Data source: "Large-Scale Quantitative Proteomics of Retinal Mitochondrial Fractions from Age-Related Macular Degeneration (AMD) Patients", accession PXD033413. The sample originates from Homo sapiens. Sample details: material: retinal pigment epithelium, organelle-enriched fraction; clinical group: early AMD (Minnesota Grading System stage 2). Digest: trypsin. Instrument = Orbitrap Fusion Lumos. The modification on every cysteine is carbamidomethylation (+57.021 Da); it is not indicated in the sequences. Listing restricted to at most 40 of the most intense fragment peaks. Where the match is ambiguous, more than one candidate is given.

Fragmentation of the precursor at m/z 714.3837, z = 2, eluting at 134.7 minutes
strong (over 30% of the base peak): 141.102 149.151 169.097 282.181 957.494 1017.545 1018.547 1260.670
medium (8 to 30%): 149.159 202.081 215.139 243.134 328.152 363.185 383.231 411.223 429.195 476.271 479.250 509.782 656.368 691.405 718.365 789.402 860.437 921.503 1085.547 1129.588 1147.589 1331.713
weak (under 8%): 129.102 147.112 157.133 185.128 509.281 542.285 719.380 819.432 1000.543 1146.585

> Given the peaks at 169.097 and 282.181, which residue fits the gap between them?
They sit 113.084 apart, and that matches leucine or isoleucine (L/I) (residue mass 113.084).

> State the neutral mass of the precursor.
Take the m/z, subtract 1.00728, multiply what remains by 2, and you get 1426.753 Da.

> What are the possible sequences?
PALEPTETLLSEK (high, 99%)

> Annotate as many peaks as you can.
129.102: y1-H2O, 141.102: a2, 147.112: y1, 169.097: b2, 282.181: b3, 328.152: int. EPT, 363.185: y3, 383.231: a4, 411.223: b4, 429.195: int. PTET, 476.271: y4, 509.281: y9²⁺, 542.285: int. PTETL, 1017.545: y9, 1146.585: y10

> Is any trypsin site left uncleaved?
None present.

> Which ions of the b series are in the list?
b2, b3 and b4.